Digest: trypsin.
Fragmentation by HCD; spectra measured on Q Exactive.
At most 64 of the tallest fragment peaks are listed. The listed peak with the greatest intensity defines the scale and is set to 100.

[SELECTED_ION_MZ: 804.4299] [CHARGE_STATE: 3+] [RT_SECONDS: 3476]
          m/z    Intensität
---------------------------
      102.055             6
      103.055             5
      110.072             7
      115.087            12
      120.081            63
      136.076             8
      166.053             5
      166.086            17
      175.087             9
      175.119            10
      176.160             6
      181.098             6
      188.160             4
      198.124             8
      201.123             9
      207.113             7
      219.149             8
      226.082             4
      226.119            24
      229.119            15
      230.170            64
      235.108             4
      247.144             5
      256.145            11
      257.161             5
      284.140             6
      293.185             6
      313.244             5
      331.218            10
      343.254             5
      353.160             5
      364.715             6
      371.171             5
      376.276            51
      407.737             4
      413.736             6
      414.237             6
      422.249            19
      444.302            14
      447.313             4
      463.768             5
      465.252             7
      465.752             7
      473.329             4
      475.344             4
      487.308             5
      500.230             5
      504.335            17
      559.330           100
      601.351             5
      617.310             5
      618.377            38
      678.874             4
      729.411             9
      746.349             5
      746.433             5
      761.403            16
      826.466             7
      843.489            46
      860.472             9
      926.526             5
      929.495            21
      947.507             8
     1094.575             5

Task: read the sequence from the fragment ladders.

The neutral mass of the precursor (m/z 804.4299, 3+) is 2410.268 Da.

y series, C-terminal residue first, counted from water plus a proton (19.018):
y1 376.276: +357.258 = K(+229.16)
y2 504.335: +128.059 = Q
y3 618.377: +114.042 = N
y4 746.433: +128.056 = Q
y5 843.489: +97.056 = P
Last y ion to whole peptide (MH+): 1567.79 = residues left unassigned

Beginning at a proton (1.007), read the b ions from the N-terminus:
b1 331.218: +330.211 = T with the terminal +229.16
b2 444.302: +113.084 = L/I
b3 559.330: +115.028 = D
b(n) 761.403: +202.073 = a gap that could be A + M, or D + S
b(n) 860.472: +99.069 = V
b(n) 947.507: +87.035 = S
b(n) 1094.575: +147.068 = F

Across the two ladders, b 1094.575 to the complement of y 843.489: 474.22 = residues left unassigned

These steps get as far as (tmt)-TLD{202.073}VSF{474.22}PQNQK(tmt), leaving the gaps open. Leu and Ile weigh the same, so both are written L.

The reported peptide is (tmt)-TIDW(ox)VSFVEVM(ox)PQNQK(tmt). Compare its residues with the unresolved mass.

W(ox) accounts for the 202.073 gap (calc. 202.074).
VEVM(ox) accounts for the 474.22 gap (calc. 474.215).
The whole peptide comes to 2410.261 Da, against 2410.268 measured.

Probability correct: 0.90
Assigned peaks: y1 (376.28), y2 (504.34), y3 (618.38), y4 (746.43), y5 (843.49), y5(2+) (422.25), b1 (331.22), b2 (444.30), b3 (559.33), b4 (761.40), b5 (860.47), b6 (947.51), b7 (1094.58), y2-NH3 (487.31), y3-NH3 (601.35), y4-NH3 (729.41), y5-NH3 (826.47), y5-NH3(2+) (413.74), y6-CH4SO (926.53), b6-H2O (929.50), int(PQ-CO) (198.12), int(ID-CO) (201.12), int(SF-CO) (207.11), int(FV-CO) (219.15), int(PQ) (226.12), int(ID) (229.12), int(SF) (235.11), int(FV) (247.14), E immonium (102.06), F immonium (120.08), cleaved tag (230.17), y5-NH3(2+) 13C (414.24)